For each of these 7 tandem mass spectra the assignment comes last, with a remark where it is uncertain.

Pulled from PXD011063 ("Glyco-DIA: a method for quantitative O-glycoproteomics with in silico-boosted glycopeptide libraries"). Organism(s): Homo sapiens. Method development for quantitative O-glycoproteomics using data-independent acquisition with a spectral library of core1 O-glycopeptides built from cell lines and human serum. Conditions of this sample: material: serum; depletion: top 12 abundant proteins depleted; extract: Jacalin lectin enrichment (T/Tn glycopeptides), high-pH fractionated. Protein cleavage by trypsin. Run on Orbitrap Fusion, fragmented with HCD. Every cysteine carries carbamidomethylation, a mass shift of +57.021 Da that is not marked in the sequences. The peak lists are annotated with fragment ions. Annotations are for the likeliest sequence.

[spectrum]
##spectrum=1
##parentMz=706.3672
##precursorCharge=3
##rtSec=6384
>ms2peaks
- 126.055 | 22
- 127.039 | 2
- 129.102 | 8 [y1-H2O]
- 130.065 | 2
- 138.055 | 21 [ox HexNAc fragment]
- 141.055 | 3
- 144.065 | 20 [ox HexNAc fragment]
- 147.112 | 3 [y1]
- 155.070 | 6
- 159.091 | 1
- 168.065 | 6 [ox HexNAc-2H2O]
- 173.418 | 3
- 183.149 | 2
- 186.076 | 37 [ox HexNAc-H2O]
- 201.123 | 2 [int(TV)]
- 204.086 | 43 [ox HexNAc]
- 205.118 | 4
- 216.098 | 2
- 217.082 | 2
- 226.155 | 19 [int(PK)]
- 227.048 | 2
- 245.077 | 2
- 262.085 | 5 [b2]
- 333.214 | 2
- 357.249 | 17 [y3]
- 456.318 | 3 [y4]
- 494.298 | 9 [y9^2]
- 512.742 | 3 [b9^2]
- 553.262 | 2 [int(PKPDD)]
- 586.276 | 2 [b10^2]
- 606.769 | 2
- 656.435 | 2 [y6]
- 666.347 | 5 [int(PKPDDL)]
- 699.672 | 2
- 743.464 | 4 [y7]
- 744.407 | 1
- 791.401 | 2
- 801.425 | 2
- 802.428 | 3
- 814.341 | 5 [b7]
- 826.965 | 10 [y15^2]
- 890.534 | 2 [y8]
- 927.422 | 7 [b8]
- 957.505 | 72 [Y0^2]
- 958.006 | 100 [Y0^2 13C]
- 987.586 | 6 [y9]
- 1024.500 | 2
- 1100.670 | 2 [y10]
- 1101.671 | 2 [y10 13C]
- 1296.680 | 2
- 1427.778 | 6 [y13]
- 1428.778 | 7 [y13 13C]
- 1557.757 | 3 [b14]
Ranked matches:
1. TCPKPDDLPFSTVVPLK + O-linked sugar of composition HexNAc1 (+203.079 Da) (site open) (probable, 90%)
Precursor neutral mass: 2116.080 Da

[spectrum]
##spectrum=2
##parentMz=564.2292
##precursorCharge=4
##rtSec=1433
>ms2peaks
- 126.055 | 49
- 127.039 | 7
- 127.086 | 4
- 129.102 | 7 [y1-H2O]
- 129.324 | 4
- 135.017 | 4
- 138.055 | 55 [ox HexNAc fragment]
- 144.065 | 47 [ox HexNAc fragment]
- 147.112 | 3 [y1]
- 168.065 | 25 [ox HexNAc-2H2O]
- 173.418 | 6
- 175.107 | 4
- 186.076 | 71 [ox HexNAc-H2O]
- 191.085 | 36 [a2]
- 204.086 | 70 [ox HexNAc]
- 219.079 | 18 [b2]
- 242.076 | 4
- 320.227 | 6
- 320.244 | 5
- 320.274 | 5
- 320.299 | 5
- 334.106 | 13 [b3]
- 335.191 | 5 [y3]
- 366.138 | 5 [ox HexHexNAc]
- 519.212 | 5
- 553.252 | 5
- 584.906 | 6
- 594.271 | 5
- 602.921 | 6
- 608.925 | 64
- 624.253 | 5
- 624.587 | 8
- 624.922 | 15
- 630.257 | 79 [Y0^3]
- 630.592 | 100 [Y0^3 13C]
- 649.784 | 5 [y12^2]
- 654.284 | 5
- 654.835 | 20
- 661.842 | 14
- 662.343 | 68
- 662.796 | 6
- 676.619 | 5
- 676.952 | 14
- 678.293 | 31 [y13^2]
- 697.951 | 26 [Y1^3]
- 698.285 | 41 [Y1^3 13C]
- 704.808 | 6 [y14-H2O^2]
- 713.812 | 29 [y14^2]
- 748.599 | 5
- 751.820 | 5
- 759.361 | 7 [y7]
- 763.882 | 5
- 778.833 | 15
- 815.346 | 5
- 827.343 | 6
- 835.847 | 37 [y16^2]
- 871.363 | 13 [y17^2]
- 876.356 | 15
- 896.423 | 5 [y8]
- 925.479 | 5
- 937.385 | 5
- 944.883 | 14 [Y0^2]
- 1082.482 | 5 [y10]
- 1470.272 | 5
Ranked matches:
1. M(+15.99)ADEAGSEADHEGTHSTK plus O-linked sugar of composition HexNAc1Hex1 (+365.132 Da), site not determined (probable, 90%)
Precursor neutral mass: 2252.888 Da

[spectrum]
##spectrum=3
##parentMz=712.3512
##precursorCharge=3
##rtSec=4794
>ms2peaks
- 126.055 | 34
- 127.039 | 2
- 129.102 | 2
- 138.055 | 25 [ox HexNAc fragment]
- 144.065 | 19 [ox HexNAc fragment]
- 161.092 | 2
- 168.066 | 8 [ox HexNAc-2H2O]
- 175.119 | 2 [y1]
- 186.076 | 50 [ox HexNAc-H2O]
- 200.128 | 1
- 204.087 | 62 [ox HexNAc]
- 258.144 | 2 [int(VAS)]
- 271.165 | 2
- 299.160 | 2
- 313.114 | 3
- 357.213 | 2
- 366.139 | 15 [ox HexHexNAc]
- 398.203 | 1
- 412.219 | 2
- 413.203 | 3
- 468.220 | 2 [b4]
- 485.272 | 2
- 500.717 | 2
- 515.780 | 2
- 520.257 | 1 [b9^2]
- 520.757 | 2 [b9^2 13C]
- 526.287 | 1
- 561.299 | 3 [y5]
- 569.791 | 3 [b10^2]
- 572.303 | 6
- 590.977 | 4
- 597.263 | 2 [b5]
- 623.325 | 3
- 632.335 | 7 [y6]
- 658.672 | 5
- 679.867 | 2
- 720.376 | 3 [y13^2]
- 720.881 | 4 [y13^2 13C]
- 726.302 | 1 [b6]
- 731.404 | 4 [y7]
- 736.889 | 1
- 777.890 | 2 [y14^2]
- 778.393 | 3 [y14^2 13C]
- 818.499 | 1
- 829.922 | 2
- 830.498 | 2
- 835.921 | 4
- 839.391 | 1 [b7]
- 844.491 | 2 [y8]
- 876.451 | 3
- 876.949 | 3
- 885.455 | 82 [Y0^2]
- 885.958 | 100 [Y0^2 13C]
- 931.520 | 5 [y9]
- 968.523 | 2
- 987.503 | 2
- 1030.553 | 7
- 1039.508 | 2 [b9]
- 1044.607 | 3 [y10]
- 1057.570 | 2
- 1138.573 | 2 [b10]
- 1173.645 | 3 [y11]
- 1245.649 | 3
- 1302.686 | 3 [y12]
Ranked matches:
1. SKDHEELSLVASEAVR plus O-linked sugar of composition HexNAc1Hex1 (+365.132 Da), site not determined (probable, 90%)
Precursor neutral mass: 2134.032 Da

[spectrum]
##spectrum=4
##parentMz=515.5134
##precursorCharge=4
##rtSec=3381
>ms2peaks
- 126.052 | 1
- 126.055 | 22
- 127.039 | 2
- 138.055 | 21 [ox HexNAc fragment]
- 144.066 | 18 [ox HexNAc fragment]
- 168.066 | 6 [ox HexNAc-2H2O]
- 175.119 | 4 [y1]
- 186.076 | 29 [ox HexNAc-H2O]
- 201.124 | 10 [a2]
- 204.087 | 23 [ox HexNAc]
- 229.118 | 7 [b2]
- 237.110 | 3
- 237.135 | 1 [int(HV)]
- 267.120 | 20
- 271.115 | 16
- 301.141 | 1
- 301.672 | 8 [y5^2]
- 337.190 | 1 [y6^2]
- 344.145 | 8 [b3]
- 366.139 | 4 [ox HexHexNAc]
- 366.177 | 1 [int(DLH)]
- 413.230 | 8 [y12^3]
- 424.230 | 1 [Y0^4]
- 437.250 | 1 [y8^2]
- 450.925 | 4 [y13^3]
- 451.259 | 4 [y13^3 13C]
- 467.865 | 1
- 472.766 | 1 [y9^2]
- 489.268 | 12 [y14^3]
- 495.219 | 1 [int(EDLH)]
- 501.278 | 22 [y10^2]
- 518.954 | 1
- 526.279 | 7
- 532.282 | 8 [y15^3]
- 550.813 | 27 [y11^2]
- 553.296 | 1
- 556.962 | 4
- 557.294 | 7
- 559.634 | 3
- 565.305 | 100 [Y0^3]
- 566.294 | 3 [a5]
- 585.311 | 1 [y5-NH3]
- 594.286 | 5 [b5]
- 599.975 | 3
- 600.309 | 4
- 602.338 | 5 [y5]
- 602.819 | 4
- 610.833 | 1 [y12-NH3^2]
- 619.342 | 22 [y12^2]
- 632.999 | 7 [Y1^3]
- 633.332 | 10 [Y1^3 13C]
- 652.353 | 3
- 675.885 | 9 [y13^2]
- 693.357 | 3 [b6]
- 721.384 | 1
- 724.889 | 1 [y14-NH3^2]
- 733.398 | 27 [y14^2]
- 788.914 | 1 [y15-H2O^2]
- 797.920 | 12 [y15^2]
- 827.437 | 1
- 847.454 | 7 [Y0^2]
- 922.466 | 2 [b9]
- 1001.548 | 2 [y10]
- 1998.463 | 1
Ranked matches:
1. VEDLHVGATVAPSSRR plus O-linked sugar of composition HexNAc1Hex1 (+365.132 Da), site not determined (probable, 90%)
Precursor neutral mass: 2058.024 Da

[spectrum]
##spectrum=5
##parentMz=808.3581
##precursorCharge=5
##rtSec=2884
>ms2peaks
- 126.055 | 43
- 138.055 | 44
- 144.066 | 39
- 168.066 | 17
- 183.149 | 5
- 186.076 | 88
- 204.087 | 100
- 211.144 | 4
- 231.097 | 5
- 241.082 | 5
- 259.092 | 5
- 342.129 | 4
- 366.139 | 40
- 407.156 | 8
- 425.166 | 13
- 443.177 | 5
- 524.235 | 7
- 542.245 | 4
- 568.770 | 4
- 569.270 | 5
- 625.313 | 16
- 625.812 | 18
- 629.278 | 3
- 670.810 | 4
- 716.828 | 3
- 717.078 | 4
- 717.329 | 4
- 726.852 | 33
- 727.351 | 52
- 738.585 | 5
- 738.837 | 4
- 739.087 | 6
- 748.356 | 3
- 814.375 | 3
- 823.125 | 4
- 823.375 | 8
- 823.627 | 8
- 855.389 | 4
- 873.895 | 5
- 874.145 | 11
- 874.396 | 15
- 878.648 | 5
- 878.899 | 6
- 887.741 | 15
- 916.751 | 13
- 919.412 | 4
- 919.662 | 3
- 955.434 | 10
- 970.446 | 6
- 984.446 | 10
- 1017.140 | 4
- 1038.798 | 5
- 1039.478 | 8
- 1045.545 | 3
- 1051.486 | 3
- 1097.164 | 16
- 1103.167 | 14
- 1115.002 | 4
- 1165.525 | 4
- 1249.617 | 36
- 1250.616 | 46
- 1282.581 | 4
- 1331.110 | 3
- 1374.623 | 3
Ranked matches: no reliable match
Precursor neutral mass: 4036.754 Da

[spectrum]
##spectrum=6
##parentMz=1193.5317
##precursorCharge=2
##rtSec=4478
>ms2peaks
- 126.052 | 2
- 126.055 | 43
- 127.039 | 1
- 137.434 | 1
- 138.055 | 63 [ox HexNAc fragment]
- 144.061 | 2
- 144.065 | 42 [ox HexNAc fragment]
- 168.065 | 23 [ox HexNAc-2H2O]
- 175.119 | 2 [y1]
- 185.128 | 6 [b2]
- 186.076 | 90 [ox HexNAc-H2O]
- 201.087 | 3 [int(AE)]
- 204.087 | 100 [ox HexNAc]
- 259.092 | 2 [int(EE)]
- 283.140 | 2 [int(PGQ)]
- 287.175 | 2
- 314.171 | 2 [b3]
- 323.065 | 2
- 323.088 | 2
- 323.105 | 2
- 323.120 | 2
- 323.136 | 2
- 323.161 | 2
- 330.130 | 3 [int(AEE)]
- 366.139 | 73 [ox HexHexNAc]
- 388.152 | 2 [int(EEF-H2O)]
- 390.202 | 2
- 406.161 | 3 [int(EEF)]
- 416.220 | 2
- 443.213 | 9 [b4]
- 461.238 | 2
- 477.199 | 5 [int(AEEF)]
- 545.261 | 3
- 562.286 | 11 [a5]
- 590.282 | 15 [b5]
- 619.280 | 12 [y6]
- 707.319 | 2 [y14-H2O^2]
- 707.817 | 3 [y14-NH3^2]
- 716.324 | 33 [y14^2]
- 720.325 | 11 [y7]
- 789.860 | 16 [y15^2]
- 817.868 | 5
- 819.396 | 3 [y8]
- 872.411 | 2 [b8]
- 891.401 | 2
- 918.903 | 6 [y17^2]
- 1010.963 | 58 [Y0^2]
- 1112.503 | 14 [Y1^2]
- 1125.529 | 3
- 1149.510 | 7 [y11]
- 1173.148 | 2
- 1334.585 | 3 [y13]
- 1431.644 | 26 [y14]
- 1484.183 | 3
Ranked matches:
1. LAEEFPGQSQDVTGGSQDR with O-linked sugar of composition HexNAc1Hex1 (+365.132 Da) (unlocalised) (probable, 90%)
Precursor neutral mass: 2385.049 Da

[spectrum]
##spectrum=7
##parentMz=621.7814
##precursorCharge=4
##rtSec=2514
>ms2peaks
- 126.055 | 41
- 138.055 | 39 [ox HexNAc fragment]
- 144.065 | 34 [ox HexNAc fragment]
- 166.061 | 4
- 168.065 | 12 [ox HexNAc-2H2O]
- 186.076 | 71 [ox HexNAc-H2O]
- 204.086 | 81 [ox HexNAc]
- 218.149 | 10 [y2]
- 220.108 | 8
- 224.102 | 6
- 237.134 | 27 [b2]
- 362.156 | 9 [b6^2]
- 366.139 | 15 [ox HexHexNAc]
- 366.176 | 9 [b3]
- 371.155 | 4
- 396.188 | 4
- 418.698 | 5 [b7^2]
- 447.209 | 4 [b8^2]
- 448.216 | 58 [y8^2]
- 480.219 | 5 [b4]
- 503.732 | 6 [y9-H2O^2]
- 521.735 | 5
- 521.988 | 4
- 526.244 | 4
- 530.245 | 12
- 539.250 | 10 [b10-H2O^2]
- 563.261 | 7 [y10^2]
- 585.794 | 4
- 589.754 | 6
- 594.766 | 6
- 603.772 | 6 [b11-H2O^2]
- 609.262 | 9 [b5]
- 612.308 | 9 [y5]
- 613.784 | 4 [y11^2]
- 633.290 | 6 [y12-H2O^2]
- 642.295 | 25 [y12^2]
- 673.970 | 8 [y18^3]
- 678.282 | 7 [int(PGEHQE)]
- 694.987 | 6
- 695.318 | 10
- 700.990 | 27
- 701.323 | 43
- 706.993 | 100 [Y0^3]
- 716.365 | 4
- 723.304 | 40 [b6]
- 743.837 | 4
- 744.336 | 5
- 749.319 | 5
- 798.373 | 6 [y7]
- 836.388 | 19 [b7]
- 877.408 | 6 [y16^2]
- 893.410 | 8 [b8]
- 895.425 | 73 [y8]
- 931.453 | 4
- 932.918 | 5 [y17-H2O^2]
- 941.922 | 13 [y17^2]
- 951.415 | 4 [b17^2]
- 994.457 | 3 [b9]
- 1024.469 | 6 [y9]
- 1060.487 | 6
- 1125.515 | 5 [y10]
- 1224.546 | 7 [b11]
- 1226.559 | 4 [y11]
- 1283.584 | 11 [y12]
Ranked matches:
1. VHENENIGTTEPGEHQEAK and O-linked sugar of composition HexNAc1Hex1 (+365.132 Da), position not fixed by the fragments (probable, 90%)
Precursor neutral mass: 2483.096 Da